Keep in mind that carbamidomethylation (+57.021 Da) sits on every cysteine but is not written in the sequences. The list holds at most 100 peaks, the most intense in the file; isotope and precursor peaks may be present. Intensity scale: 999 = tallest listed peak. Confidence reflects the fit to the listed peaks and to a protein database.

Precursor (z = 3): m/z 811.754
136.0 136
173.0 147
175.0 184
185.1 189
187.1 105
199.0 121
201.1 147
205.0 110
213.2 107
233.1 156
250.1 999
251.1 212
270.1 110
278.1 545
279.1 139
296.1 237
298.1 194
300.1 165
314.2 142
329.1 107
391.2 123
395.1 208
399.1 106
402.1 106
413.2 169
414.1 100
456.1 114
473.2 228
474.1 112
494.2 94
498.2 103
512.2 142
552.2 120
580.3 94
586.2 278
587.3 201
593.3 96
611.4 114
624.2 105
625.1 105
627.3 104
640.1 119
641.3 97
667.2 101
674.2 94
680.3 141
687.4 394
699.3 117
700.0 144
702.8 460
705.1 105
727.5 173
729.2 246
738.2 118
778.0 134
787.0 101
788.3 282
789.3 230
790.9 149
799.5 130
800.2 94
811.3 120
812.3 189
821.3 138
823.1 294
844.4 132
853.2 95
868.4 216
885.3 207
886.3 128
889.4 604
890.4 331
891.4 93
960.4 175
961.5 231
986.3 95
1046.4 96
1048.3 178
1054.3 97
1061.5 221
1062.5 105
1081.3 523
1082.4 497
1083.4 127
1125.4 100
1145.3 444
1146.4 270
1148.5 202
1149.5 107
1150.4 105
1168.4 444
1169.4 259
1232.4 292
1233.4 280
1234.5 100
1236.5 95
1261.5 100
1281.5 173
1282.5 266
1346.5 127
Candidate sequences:
* IVTVVVNDGDADSSTATTTINIAR (99%)
PTMs: none; Elemental formula: C101H173N29O40; Share of listed intensity explained: 24%; Bonds covered: 13 of 23; Organism: Trichodesmium erythraeum; Observed mass: 2432.240 Da; Stretches of unproven order: I1-T3, N7-S13, N21-A23
Ions assigned: 889.4: y8 | 687.4: y6 | 890.4: y8 isotope | 788.3: y7 | 586.2: y5 | 296.1: b3-18 | 961.5: y19^2+ | 473.2: y4 | 1061.5: y10 | 1148.5: y11 | 185.1: a2 | 175.0: y1 | 960.4: y9 | 413.2: b4 | 314.2: b3 | 512.2: b5 | 611.4: b6 | 1149.5: y11 isotope | 1062.5: y10 isotope | 593.3: b6-18 | 494.2: b5-18

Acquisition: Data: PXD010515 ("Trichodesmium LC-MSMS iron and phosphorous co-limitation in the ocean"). Biological source: Trichodesmium erythraeum IMS101. Sample conditions: strain: IMS101. Protease used: trypsin. Spectra were acquired on Orbitrap Fusion. Expect fragment mass errors of up to 0.5 m/z.